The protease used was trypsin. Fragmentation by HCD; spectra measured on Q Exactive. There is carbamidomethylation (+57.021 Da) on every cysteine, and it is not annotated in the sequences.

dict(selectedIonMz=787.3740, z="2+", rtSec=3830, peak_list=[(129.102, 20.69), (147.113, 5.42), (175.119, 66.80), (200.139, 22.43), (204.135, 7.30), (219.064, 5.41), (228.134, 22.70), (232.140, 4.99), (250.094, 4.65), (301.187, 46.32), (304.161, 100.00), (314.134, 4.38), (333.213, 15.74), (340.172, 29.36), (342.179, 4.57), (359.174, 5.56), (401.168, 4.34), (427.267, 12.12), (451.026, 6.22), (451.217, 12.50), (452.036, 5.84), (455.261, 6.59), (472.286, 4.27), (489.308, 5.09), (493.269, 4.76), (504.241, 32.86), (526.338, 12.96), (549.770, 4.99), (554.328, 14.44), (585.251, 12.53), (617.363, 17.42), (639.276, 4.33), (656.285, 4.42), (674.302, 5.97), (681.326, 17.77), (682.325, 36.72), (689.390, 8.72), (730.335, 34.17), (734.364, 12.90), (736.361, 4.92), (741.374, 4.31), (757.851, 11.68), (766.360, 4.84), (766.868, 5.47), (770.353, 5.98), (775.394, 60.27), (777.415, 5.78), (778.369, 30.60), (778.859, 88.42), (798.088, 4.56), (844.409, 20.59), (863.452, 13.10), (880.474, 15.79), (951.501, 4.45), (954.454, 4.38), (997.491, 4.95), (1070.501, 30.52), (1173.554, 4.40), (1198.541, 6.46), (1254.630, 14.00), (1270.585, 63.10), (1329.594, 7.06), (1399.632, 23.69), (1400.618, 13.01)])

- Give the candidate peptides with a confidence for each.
  NLMQNSRPEAEER [99%]

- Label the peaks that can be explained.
  175.119 is y1 +R, 304.161 is y2 +E, 504.241 is y4 +AE, 730.335 is y6 +PE, 228.134 is b2 +NL, 359.174 is b3 +M, 844.409 is b7, 1070.501 is b9 +PE, 1270.585 is b11 +AE, 1399.632 is b12 +E, 1198.541 is y10-NH3, 1329.594 is y11-NH3, 200.139 is a2, 778.369 is parent-H2O(2+), 778.859 is parent-NH3(2+)

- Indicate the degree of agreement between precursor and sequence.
  Calculated m/z 787.3730 implies an error of +1.3 ppm.

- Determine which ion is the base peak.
  Identity of m/z 304.161: y2 - the last 2 residues (ER), charge 1+.

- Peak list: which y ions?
  y1, y2, y4 and y6.

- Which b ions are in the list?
  b2, b3, b7, b9, b11 and b12.